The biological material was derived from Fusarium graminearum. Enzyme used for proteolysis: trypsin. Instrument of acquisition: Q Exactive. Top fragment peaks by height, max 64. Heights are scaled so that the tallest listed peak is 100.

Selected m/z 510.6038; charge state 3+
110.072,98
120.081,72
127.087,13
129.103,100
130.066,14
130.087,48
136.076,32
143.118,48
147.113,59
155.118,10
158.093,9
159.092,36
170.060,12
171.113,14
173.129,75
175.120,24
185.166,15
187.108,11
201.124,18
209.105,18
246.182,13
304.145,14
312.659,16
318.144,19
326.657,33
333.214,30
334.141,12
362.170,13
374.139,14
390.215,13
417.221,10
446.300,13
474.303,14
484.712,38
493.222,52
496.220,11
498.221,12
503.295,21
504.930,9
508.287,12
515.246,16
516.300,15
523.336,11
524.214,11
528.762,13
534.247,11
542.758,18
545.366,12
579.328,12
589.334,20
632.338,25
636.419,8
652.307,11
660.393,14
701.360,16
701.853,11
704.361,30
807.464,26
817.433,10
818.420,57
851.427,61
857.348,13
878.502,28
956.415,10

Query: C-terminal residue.
K, that is, lysine.

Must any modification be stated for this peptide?
No.

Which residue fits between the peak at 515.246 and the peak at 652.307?
The spacing comes out at 137.061. That corresponds to histidine (H), residue mass 137.059.

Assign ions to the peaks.
129.103 (y1-H2O) | 110.072 (imm H) | 173.129 (internal-IS-CO) | 120.081 (imm F) | 147.113 (y1) | 493.222 (b9^2) | 130.087 (y1-NH3) | 484.712 (b9-NH3^2) | 326.657 (b6^2) | 333.214 (y3) | 878.502 (y8) | 807.464 (y7) | 318.144 (b6-NH3^2) | 542.758 (b10^2) | 201.124 (internal-IS) | 209.105 (internal-AH) | 701.360 (y13^2) | 515.246 (b5) | 660.393 (y6) | 362.170 (internal-FDV) | 246.182 (y2) | 446.300 (y4) | 508.287 (y9^2) | 334.141 (internal-AFD) | 498.221 (b5-NH3) | 545.366 (y5) | 187.108 (internal-SV) | 534.247 (b10-NH3^2) | 652.307 (b6) | 504.930 (prec-NH3^3)

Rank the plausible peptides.
#1 KAEDAHAFDVISVK: very strong, 99%

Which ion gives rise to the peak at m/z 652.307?
Assignment for m/z 652.307: b6, i.e. the first 6 residues (KAEDAH), charge 1+.